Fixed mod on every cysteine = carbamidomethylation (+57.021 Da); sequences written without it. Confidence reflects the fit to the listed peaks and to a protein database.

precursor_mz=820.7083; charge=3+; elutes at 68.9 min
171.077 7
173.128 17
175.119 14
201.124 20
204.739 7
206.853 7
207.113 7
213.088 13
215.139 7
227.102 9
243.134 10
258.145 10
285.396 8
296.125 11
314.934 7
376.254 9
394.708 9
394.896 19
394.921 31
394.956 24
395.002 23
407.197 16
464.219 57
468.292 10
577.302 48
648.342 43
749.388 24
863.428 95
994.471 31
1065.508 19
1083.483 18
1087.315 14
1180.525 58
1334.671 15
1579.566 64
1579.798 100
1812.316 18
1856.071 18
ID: CPTKTEFSSLEDAMNTALGMEK (0.90)
Mods: only the fixed ones; Elemental formula: C102H166N26O38S3; Mass error: +0.5 ppm; Bond coverage: 9 of 21; Observed mass: 2459.103 Da; Order not shown by the fragments: C1-E11, M20-K22
Ions assigned:
* 173.13 = internal SL-CO
* 201.12 = internal SL
* 215.14 = internal LE-CO
* 243.13 = internal LE
* 258.15 = y2-H2O
* 407.20 = y3
* 464.22 = y4
* 577.30 = y5
* 648.34 = y6
* 749.39 = y7
* 863.43 = y8
* 994.47 = y9
* 1065.51 = y10
* 1180.53 = y11

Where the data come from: The sample is from Schistosoma mansoni. Experimental condition: material: esophageal fragment; time: adult, 45 days after mouse infection. Proteins were digested with trypsin.